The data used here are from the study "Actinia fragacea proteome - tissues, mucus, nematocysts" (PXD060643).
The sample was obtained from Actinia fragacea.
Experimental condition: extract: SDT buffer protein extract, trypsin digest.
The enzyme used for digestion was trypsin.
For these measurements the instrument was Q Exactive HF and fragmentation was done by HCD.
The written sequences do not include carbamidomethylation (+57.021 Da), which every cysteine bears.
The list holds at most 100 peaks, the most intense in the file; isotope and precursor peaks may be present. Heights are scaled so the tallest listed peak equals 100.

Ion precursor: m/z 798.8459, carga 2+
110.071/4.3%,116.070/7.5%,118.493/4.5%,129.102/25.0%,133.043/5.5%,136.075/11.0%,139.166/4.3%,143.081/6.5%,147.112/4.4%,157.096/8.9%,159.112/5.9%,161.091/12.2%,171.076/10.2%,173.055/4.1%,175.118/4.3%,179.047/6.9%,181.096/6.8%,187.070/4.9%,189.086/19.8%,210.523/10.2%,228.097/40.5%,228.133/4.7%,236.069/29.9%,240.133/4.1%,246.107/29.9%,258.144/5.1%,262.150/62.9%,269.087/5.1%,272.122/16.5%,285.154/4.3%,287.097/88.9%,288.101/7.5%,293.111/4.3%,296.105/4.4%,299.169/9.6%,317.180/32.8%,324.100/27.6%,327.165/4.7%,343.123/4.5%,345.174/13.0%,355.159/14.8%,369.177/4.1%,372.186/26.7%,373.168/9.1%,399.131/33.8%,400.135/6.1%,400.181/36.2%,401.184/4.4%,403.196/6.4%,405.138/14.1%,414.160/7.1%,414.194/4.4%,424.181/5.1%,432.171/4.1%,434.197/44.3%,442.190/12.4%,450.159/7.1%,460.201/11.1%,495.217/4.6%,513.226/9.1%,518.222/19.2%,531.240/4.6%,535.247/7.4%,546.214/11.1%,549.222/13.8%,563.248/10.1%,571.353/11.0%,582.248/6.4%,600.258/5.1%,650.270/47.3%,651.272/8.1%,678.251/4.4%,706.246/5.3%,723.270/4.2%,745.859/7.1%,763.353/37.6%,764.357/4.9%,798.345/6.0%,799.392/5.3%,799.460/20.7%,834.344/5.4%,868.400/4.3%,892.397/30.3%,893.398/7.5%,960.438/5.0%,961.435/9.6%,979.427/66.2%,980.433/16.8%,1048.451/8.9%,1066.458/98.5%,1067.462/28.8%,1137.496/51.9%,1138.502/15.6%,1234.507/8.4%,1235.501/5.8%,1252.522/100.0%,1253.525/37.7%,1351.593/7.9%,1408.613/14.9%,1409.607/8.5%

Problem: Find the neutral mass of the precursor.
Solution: Taking the proton mass 1.00728 off the m/z and then multiplying by 2 gives 1595.677 Da.

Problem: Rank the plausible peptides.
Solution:
1. STGVDASSEITDGDSR (99%)

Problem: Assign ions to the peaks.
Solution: 129.10 internal GV-CO, 157.10 internal GV, 161.09 a2, 171.08 b2-H2O, 173.06 internal DG, 175.12 y1, 187.07 internal DA, 189.09 b2, 228.10 b3-H2O, 240.13 internal TGV-H2O, 246.11 b3, 258.14 internal TGV, 262.15 y2, 272.12 internal GVD, 317.18 a4, 327.17 b4-H2O, 345.17 b4, 373.17 internal TGVD, 434.20 y4, 442.19 b5-H2O, 460.20 b5, 513.23 b6-H2O, 531.24 b6, 549.22 y5, 600.26 b7-H2O, 650.27 y6, 651.27 y6 isotope, 763.35 y7, 764.36 y7 isotope, 834.34 b9, 892.40 y8, 893.40 y8 isotope, 979.43 y9, 980.43 y9 isotope, 1048.45 y10-H2O, 1066.46 y10, 1067.46 y10 isotope, 1137.50 y11, 1138.50 y11 isotope, 1234.51 y12-H2O, 1235.50 y12-H2O isotope, 1252.52 y12, 1253.53 y12 isotope, 1351.59 y13, 1408.61 y14, 1409.61 y14 isotope